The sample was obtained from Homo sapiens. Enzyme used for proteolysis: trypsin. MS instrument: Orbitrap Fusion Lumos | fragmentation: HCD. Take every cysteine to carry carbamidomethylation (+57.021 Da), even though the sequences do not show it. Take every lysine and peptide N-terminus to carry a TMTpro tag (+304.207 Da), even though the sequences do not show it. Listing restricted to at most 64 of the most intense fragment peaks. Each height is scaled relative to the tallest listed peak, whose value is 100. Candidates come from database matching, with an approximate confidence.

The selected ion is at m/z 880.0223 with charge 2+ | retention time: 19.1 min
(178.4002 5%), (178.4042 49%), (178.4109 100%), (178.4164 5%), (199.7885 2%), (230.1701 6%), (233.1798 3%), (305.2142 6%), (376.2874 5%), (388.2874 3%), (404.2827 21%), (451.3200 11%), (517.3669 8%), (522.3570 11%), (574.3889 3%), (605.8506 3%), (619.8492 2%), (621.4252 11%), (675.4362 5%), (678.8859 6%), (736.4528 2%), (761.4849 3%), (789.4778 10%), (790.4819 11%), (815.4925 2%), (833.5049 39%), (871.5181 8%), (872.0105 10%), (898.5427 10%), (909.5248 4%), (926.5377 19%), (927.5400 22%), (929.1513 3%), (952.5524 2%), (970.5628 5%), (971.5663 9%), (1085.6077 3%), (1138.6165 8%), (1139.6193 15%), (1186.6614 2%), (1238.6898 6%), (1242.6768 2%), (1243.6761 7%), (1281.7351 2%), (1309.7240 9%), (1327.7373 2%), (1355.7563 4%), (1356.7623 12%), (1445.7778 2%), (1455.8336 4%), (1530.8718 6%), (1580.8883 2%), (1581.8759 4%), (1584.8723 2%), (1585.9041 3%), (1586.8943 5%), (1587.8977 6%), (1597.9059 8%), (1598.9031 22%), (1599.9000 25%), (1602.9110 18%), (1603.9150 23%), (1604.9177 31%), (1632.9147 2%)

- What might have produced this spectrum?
  * VLGTNHPDVAK (confidence 0.99)

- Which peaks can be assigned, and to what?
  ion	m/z
cleaved tag	305.2142
a1	376.2874
b1	404.2827
y1	451.3200
b2	517.3669
y2	522.3570
b3	574.3889
y3	621.4252
b4	675.4362
y4	736.4528
a5	761.4849
b5	789.4778
y5-H2O	815.4925
y5	833.5049
a6	898.5427
b6	926.5377
b6 isotope	927.5400
y6-H2O	952.5524
y6	970.5628
b8	1138.6165
y9	1242.6768
y10	1355.7563

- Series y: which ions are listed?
  y1, y2, y3, y4, y5, y6, y9 and y10.